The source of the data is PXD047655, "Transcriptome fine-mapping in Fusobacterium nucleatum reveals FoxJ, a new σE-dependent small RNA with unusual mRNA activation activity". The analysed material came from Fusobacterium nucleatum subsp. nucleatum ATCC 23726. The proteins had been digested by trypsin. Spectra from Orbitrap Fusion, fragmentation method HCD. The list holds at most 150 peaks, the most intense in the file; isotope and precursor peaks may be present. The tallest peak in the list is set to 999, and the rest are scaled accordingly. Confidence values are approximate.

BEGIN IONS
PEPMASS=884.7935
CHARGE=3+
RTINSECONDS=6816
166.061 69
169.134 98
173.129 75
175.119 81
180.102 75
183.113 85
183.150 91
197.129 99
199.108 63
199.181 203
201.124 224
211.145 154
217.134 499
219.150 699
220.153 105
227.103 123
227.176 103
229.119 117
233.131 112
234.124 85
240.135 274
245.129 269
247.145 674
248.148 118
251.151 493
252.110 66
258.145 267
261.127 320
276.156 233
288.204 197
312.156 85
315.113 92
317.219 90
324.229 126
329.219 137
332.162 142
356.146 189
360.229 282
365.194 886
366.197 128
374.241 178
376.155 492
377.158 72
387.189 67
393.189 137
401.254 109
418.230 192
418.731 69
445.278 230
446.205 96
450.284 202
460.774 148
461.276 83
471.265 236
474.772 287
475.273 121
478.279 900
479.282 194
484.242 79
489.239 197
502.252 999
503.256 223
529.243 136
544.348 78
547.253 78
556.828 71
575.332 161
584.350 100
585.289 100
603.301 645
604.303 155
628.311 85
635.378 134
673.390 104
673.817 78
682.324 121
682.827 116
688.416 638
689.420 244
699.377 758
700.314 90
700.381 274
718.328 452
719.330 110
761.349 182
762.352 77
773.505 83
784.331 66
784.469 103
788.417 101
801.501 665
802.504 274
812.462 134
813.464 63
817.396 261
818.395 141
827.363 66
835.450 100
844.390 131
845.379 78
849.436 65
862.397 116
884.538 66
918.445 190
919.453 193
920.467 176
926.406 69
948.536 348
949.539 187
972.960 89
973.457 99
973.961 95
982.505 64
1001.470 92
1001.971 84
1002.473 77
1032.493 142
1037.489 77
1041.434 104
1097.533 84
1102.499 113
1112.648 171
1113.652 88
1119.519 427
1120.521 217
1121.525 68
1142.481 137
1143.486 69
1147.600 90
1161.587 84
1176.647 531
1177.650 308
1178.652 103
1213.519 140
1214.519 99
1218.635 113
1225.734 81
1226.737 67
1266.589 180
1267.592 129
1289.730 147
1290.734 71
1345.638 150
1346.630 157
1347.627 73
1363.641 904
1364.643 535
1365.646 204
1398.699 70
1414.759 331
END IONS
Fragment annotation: 173.129 (internal-TV-CO); 183.113 (internal-TV-H2O); 183.150 (internal-IP-CO); 199.108 (internal-TP); 199.181 (internal-LI-CO); 201.124 (internal-TV); 211.145 (internal-IP); 217.134 (internal-PF-CO); 227.103 (internal-PE); 227.176 (internal-LI); 229.119 (internal-ID); 233.131 (internal-IM(+15.99)-CO); 245.129 (internal-PF); 251.151 (b2); 252.110 (internal-HN); 258.145 (y2-H2O); 261.127 (internal-IM(+15.99)); 276.156 (y2); 324.229 (internal-IPL); 332.162 (internal-PFS); 356.146 (internal-PEE); 365.194 (b3); 366.197 (b3 M+1); 376.155 (internal-M(+15.99)ID); 377.158 (internal-M(+15.99)ID M+1); 387.189 (y3-H2O); 401.254 (b7(2+)); 446.205 (internal-PFSN); 450.284 (a4); 471.265 (internal-PLIM(+15.99)); 474.772 (b8(2+)); 475.273 (b8(2+) M+1); 478.279 (b4); 479.282 (b4 M+1); 484.242 (y4-H2O); 489.239 (internal-IM(+15.99)ID); 502.252 (y4); 503.256 (y4 M+1); 547.253 (internal-PFSNT); 575.332 (b5); 584.350 (internal-PLIM(+15.99)I); 585.289 (y5-H2O); 603.301 (y5); 604.303 (y5 M+1); 673.817 (y12-NH3(2+)); 682.324 (y12(2+)); 682.827 (y12(2+) M+1); 688.416 (b6); 689.420 (b6 M+1); 699.377 (internal-PLIM(+15.99)ID); 700.314 (y6-H2O); 700.381 (internal-PLIM(+15.99)ID M+1); 718.328 (y6); 719.330 (y6 M+1); 773.505 (a7); 784.469 (b7-NH3); 801.501 (b7); 802.504 (b7 M+1); 817.396 (y7); 818.395 (y7 M+1); 884.538 (b8-CH4SO); 918.445 (y8); 919.453 (y8 M+1); 948.536 (b8); 949.539 (b8 M+1); 1032.493 (y9); 1102.499 (y10-NH3); 1112.648 (b10-CH4SO); 1113.652 (b10-CH4SO M+1); 1119.519 (y10); 1120.521 (y10 M+1); 1121.525 (y10 M+2); 1176.647 (b10); 1177.650 (b10 M+1); 1178.652 (b10 M+2); 1225.734 (b11-CH4SO); 1226.737 (b11-CH4SO M+1); 1266.589 (y11); 1267.592 (y11 M+1); 1289.730 (b11); 1290.734 (b11 M+1); 1345.638 (y12-H2O); 1346.630 (y12-H2O M+1); 1347.627 (y12-H2O M+2); 1363.641 (y12); 1364.643 (y12 M+1); 1365.646 (y12 M+2)
Hits:
1) IHNIPLIM(+15.99)IDIPFSNTVDTPEEK | confident, 99%
Modifications: oxidation on M8 | Error: +2.6 ppm | Protein: R-phenyllactate dehydratase, medium subunit (fldB, D5RC20) | Residues: 145-167 | Organism: Fusobacterium nucleatum | Precursor neutral mass: 2651.359 Da